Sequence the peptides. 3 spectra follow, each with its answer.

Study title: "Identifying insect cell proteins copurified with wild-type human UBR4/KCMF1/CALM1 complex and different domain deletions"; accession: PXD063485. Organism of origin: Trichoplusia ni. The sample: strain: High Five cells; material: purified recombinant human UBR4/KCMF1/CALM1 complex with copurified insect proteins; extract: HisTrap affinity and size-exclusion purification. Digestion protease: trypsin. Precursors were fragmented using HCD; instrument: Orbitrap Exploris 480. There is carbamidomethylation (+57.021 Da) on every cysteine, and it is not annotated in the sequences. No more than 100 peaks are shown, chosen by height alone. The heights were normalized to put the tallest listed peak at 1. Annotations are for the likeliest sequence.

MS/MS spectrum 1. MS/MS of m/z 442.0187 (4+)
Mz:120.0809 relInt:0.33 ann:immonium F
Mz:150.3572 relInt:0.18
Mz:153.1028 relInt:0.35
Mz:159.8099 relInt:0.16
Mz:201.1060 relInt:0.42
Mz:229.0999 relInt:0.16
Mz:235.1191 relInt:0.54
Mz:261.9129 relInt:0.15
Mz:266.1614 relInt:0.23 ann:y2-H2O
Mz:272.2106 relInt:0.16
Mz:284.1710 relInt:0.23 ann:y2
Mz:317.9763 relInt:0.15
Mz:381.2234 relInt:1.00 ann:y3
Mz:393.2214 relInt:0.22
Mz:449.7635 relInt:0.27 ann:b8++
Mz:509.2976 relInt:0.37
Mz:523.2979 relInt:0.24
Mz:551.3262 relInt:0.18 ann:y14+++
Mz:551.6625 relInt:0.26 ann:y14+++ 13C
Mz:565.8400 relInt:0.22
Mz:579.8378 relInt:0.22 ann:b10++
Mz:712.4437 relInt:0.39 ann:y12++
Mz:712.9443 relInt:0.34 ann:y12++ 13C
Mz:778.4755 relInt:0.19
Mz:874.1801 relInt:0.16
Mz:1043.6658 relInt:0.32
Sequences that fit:
#1 IPMSTVLRLFLLPHK | 0.90
Theoretical neutral mass: 1764.0484 Da | Mass error: -1.5 ppm | Bonds covered: 6 of 14 | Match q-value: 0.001

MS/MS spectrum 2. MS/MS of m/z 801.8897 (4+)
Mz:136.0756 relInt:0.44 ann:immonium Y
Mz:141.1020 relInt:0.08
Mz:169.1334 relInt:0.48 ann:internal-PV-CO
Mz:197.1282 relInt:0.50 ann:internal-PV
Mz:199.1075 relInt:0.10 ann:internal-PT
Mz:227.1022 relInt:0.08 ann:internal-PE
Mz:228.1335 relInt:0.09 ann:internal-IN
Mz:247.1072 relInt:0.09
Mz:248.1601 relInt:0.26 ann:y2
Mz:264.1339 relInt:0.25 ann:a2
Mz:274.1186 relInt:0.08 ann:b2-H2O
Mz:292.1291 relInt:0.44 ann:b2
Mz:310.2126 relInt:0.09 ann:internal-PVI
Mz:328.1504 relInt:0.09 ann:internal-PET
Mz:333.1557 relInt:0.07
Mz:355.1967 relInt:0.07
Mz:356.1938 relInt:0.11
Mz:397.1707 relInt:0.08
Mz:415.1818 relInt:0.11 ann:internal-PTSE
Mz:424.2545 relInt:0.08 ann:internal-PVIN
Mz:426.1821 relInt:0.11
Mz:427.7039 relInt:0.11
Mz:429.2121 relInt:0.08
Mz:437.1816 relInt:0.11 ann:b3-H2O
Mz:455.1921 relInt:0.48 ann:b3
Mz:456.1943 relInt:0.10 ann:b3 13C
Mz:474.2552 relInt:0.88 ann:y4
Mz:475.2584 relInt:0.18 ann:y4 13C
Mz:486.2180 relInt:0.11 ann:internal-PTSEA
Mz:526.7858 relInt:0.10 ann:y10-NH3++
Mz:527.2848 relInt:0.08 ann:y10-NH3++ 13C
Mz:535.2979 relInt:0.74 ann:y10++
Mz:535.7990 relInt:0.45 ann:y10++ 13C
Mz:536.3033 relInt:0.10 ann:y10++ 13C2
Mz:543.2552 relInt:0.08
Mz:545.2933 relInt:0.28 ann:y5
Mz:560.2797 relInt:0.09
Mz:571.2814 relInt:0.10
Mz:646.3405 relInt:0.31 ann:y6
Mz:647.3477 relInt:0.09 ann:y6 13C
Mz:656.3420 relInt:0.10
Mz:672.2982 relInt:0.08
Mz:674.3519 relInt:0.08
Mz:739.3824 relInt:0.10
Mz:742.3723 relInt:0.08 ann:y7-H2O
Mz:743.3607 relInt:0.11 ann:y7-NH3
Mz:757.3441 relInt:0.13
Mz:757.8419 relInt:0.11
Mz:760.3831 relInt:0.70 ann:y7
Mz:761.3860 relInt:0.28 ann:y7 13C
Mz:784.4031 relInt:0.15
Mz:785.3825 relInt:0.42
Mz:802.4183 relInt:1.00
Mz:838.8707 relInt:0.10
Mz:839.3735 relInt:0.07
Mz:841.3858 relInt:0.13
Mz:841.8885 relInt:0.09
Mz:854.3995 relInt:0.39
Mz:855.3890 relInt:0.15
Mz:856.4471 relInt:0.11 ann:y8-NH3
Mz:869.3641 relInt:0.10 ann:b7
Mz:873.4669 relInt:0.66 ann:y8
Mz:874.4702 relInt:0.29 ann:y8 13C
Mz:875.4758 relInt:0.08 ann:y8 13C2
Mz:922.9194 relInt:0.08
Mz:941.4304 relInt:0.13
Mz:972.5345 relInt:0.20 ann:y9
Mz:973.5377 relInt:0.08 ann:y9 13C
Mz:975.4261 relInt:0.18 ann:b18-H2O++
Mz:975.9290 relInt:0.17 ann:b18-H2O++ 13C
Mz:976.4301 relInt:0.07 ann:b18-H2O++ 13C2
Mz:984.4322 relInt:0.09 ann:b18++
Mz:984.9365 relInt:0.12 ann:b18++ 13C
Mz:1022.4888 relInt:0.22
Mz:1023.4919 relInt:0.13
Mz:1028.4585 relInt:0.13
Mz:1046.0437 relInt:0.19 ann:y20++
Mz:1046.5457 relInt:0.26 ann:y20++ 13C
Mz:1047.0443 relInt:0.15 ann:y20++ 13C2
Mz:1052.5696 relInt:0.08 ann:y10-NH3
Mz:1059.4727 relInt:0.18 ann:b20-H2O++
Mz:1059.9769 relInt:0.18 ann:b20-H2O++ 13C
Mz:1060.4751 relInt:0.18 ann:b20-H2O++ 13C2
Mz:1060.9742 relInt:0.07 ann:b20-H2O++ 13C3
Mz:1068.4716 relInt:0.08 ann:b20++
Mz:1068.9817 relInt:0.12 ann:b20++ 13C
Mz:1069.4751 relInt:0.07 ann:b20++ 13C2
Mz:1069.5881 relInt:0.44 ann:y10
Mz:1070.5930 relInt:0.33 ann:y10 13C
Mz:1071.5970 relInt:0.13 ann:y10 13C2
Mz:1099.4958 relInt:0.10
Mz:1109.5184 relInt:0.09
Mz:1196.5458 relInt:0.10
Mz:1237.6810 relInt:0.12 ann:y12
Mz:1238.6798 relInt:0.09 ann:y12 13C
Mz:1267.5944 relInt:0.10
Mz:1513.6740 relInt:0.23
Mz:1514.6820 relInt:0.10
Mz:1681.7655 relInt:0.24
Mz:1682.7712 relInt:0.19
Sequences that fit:
#1 QYYPTSEASSPADERVADPAPVINTAPETK | 0.99
Theoretical neutral mass: 3203.5259 Da | Mass error: +1.2 ppm | Bonds covered: 13 of 29 | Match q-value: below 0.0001

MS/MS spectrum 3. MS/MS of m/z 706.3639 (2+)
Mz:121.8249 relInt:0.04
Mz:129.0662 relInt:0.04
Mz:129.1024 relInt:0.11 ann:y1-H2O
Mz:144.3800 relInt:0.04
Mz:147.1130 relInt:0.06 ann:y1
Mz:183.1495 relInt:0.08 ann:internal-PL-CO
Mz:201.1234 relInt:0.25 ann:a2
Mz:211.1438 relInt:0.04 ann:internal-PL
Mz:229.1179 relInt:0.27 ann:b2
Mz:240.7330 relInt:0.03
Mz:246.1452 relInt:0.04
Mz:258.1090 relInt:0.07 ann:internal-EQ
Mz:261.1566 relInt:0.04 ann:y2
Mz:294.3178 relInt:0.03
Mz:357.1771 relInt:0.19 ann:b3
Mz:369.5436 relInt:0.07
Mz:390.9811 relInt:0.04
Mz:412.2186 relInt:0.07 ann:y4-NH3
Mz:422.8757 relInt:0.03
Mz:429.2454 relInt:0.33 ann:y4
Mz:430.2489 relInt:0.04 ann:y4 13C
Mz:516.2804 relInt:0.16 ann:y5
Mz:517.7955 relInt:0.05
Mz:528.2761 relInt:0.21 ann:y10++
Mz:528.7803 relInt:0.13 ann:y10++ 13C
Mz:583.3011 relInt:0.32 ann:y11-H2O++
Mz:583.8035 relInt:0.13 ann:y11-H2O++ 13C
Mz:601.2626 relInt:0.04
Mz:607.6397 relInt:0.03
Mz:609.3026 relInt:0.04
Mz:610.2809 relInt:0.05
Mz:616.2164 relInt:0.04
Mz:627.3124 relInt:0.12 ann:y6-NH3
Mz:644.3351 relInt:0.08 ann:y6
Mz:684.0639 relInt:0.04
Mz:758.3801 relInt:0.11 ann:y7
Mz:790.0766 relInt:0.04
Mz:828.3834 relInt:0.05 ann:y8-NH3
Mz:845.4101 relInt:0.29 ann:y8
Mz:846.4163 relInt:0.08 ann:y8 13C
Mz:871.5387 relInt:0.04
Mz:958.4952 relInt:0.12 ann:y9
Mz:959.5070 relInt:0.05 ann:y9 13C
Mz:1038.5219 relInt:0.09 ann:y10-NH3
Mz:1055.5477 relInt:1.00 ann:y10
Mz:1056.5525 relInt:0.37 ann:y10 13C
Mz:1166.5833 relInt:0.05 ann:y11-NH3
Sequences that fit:
#1 VEQPLSNQSPANK | 0.99
Theoretical neutral mass: 1410.7103 Da | Mass error: +2.1 ppm | Bonds covered: 10 of 12 | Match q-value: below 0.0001